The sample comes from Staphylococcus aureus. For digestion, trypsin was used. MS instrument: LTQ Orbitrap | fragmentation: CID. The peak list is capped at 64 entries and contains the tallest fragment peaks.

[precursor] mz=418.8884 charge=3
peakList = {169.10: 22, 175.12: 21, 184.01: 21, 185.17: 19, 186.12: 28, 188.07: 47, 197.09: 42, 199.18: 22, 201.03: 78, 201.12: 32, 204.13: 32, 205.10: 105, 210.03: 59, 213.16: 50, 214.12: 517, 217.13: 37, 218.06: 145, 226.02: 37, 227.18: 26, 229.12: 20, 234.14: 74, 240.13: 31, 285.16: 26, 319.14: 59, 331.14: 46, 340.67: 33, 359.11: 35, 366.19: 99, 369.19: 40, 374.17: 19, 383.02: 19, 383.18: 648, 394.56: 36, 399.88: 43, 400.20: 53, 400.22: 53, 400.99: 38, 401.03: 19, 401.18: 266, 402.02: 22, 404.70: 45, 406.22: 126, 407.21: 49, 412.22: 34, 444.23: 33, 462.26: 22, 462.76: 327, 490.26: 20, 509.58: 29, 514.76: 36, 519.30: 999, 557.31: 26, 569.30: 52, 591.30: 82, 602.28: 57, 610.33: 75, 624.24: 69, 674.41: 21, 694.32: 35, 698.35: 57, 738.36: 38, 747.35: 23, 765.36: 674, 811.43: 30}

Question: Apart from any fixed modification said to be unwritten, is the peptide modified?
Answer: Yes, specifically carbamidomethylation on C2.

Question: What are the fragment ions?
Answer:
| m/z | ion |
|---|---|
| 569.30 | y5 |
| 285.16 | y5²⁺ |
| 698.35 | y6 +E |
| 811.43 | y7 +I |
| 406.22 | y7²⁺ |
| 462.76 | y8²⁺ +L |
| 519.30 | y9²⁺ +L |
| 399.88 | y10³⁺ +C[Carbamidomethyl] |
| 218.06 | b2 +GC[Carbamidomethyl] |
| 331.14 | b3 +L |
| 444.23 | b4 +L |
| 557.31 | b5 +I |
| 340.67 | y6-H2O²⁺ |
| 400.22 | y10³⁺ M+1 |

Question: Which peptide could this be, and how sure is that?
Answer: GC[Carbamidomethyl]LLIEGDHLK (0.99)